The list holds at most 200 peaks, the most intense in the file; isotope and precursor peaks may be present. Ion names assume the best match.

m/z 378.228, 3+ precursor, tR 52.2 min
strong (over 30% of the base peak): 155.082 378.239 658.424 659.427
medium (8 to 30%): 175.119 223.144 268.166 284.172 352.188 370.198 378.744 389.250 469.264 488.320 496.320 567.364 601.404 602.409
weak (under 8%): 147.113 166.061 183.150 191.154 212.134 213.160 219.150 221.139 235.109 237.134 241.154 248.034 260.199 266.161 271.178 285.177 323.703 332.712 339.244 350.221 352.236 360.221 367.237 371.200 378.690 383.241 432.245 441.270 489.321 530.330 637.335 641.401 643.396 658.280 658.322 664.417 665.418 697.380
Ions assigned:
147.113 → y1
284.172 → y2
383.241 → y3
496.320 → y4
567.364 → y5
664.417 → y6
332.712 → y6^2
241.154 → b2
370.198 → b3
469.264 → b4
266.161 → y2-18
223.144 → b2-18
352.188 → b3-18
213.160 → a2
441.270 → a4
268.166 → internal VPA
350.221 → internal LVH
285.177 → y2 isotope
371.200 → b3 isotope
665.418 → y6 isotope
Call: [+26.0157]-LTEVPALVHK 90%
Explained intensity: 27%
Source protein: Pregnancy zone protein (Pzp, Q61838)
Neutral mass: 1131.662 Da

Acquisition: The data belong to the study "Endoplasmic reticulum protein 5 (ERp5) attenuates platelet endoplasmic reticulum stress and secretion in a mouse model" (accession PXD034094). In terms of species, the sample is from Mus musculus. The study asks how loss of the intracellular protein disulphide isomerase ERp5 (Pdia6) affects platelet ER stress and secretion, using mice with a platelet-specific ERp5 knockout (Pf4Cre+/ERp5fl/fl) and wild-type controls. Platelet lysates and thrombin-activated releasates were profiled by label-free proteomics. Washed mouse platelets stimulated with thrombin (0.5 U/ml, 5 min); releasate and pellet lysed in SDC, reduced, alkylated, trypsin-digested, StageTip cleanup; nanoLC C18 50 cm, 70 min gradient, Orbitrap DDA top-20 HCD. Conditions of this sample: genotype: wild type; material: platelet releasate; treatment: thrombin 0.5 U/ml; time: 5 min; sex: male. Digestion enzyme: trypsin. Peptides were fragmented with HCD and the spectra were recorded on Q Exactive HF.